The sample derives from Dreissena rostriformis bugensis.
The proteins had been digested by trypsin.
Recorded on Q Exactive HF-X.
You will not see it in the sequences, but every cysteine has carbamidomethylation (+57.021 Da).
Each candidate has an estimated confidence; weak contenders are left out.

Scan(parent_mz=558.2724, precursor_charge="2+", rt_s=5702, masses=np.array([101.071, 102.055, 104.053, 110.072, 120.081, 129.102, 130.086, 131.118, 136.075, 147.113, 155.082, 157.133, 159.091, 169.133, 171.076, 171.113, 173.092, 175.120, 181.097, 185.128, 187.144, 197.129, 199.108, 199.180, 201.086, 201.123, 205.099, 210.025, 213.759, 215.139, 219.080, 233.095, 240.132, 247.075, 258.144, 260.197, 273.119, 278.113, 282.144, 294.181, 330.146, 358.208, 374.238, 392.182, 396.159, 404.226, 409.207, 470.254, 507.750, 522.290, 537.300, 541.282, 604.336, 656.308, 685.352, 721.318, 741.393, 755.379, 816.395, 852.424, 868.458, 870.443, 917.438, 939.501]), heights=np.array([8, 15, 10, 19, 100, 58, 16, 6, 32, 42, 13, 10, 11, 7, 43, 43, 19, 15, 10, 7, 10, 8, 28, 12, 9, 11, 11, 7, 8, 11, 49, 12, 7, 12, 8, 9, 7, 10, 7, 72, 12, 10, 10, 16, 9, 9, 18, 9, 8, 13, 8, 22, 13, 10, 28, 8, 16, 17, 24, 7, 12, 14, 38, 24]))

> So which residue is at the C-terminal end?
Residue: lysine (K).

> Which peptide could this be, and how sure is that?
TPTMYLDFK, 0.99

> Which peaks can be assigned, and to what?
104.053,Imm-M
120.081,Imm-F
129.102,y1-18
130.086,y1-17
136.075,Imm-Y
147.113,y1
171.113,a2
181.097,b2-18
199.108,b2
205.099,internal TM-28
233.095,internal TM
282.144,b3-18
294.181,y2
330.146,internal PTM
392.182,y3-17
396.159,internal TMY
409.207,y3
507.750,y8^2
522.290,y4
685.352,y5
721.318,internal PTMYLD
816.395,y6
917.438,y7

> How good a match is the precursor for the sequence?
Error in ppm: -5.9 (calculated m/z 558.2757).

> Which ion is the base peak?
m/z: 120.081 | Ion: Imm-F | Description: the immonium ion of phenylalanine

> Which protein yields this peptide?
Pirin (DPMN_106770, A0A9D4QK49, Dreissena polymorpha), residues 140 to 148.

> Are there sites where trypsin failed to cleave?
No missed sites.